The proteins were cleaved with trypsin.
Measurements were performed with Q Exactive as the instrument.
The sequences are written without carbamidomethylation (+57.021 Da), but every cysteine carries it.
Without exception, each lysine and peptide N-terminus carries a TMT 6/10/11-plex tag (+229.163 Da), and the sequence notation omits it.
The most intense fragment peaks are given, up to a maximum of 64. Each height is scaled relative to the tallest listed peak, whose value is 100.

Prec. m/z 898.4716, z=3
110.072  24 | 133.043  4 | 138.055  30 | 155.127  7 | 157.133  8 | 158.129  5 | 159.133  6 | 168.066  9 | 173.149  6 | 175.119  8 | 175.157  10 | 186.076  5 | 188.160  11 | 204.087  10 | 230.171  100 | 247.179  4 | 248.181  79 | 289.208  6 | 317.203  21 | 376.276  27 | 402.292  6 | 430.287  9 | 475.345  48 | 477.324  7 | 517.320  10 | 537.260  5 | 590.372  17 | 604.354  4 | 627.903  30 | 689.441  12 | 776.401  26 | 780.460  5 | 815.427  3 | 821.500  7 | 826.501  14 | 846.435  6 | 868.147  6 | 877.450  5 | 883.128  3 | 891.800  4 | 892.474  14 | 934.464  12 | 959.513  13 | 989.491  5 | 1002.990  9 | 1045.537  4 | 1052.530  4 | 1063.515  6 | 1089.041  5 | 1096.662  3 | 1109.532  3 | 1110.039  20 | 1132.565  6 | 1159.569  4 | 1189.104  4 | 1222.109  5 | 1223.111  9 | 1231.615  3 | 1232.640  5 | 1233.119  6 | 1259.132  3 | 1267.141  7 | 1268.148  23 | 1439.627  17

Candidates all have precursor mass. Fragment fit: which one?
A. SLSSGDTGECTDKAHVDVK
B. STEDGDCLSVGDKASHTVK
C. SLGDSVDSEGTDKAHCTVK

Pick A, SLSSGDTGECTDKAHVDVK. The b and y ions that match come to 24 for A, 6 for B and 8 for C.

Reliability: 99%
Ion assignments: 110.072 = imm(H), 133.043 = imm(C(cam)), 230.171 = intact tag, 289.208 = a1, 317.203 = b1, 376.276 = y1, 402.292 = a2, 430.287 = b2, 475.345 = y2, 517.320 = b3, 590.372 = y3, 604.354 = b4, 627.903 = y7++, 689.441 = y4, 776.401 = b6, 826.501 = y5, 877.450 = b7, 892.474 = p-H2O+++, 934.464 = b8, 959.513 = y13++, 1002.990 = b15++, 1045.537 = y15++, 1052.530 = b16++, 1063.515 = b9, 1089.041 = y16++, 1110.039 = b17++, 1132.565 = y17++, 1159.569 = b18++, 1189.104 = y18++, 1439.627 = b12